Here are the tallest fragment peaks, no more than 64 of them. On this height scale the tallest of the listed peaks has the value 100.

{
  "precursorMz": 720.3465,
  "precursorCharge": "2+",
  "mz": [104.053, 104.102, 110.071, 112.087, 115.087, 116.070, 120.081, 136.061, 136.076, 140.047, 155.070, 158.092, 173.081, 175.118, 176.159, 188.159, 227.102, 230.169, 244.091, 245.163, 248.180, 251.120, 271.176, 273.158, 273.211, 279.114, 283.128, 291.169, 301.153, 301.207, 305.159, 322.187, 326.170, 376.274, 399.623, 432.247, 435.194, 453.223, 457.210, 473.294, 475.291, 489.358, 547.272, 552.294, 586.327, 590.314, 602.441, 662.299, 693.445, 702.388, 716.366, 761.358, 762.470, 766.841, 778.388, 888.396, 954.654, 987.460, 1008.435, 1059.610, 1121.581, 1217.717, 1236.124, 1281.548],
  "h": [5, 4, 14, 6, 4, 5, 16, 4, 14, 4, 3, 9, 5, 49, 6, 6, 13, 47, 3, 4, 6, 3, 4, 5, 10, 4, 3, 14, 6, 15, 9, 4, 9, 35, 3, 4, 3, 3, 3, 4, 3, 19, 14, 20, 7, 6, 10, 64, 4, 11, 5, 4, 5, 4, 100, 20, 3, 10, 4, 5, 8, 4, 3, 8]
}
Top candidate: [+229.1629]-AMDDPEVMFR
Estimated confidence: 99%
Matched intensity: 63%
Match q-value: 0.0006
Protein: Ras-GAP domain-containing protein (NEMVEDRAFT_v1g243068, A7S5U4)
Position in protein: 226-235
Residues the ladder does not order: P5-E6
Assigned peaks:
175.118  y(1)
322.187  y(2)
453.223  y(3)
552.294  y(4)
778.388  y(6)
1008.435  y(8)
301.207  b(1)
432.247  b(2)
547.272  b(3)
662.299  b(4)
888.396  b(6)
987.460  b(7)
158.092  y(1)-NH3
305.159  y(2)-NH3
761.358  y(6)-NH3
273.211  a(1)
227.102  PE internal
251.120  MF-CO internal
279.114  MF internal
326.170  PEV internal
457.210  PEVM internal
104.053  immonium M
112.087  immonium R-NH3
120.081  immonium F
230.169  cleaved tag

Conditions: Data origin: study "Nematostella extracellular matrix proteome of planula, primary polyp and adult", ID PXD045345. The sample analysed here came from Nematostella vectensis. Proteins were subjected to digestion with trypsin. Run on Q Exactive.